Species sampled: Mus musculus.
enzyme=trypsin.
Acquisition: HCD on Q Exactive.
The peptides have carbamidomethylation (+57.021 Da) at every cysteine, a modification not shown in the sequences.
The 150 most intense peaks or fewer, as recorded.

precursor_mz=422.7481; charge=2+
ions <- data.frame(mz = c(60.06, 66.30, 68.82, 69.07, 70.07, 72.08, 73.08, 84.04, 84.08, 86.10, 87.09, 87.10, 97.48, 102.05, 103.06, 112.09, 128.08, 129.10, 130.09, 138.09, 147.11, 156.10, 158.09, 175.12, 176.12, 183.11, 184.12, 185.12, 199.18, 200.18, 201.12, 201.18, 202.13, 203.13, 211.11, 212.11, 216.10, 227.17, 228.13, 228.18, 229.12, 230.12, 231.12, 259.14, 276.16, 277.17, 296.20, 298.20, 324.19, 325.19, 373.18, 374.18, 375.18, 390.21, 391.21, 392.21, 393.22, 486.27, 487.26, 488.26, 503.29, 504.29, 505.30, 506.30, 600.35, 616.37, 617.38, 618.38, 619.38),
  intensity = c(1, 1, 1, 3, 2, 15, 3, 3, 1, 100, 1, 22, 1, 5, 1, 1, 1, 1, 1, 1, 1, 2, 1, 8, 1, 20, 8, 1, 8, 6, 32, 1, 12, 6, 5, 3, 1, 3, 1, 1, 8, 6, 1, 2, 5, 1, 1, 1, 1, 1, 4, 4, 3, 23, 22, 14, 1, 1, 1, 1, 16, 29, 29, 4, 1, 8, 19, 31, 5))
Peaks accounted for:
ion	m/z
y1 +R	175.12
y2 +T	276.16
y3 +N	390.21
y4 +I	503.29
y5 +I	616.37
b2 +EV	229.12
y1-NH3	158.09
y2-NH3	259.14
y3-NH3	373.18
b2-H2O	211.11
b3-H2O	324.19
a1	102.05
a2	201.12
internal II-CO	199.18
internal NT	216.10
internal II	227.17
internal IN	228.13
Imm-V	72.08
Imm-E-H2O	84.04
Imm-L/I	86.10
Imm-R-NH3	112.09
Imm-V isotope	73.08
Imm-L/I isotope	87.10
a1 isotope	103.06
y1 isotope	176.12
internal II isotope	228.18
y2 isotope	277.17
Proposed peptide: EVIINTR
Est. probability: 0.99
Modified residues: none
Formula: C36H65N11O12
Mass error: +0.3 ppm
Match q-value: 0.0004
Protein match: Propionyl-CoA carboxylase alpha chain, mitochondrial (Pcca, Q91ZA3)
Protein's organism: Mus musculus
Precursor neutral mass: 843.482 Da
Residues whose order the peaks leave open: E1-V2